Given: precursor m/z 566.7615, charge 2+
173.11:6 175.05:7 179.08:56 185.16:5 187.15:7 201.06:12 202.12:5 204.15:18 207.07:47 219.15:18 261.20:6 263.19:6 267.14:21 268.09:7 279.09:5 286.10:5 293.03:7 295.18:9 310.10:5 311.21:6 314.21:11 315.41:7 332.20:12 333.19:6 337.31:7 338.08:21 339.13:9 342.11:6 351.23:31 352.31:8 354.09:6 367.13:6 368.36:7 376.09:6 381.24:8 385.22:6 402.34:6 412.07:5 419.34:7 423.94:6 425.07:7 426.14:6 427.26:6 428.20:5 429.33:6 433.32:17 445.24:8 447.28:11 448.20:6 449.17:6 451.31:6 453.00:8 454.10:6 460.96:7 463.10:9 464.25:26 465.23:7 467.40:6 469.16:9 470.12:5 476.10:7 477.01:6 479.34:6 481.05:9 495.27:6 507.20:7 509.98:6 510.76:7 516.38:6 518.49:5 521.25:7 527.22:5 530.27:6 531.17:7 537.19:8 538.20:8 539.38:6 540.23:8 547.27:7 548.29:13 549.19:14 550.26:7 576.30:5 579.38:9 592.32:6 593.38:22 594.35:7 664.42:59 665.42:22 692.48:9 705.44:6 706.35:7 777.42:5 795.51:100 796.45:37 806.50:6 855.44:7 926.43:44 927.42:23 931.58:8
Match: [+43.0058]-YMMAELFGK
Conf.: medium
Observed mass: 1131.508 Da
Peak annotations: 795.51 (y7+); 664.42 (y6+); 179.08 (a1+); 207.07 (b1+); 926.43 (y8+); 796.45 (y7+ isotope); 351.23 (y3+); 464.25 (y4+); 927.42 (y8+ isotope); 665.42 (y6+ isotope); 593.38 (y5+); 338.08 (b2+); 204.15 (y2+); 447.28 (y4-NH3+); 469.16 (b3+); 540.23 (b4+); 352.31 (y3+ isotope); 465.23 (y4+ isotope); 187.15 (y2-NH3+); 594.35 (y5+ isotope); 310.10 (a2+); 777.42 (y7-H2O+); 576.30 (y5-NH3+)

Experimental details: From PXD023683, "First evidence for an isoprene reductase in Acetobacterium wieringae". Sample conditions: organism: enrichment culture (Acetobacterium wieringae and Comamonas sp.); material: cells; medium: H2/bicarbonate minimal medium; treatment: isoprene; time: 10 days. Cleavage enzyme: trypsin. MS/MS on Orbitrap Fusion Lumos, fragmentation by HCD. Fragment masses are of low resolution, good to about 0.5 m/z.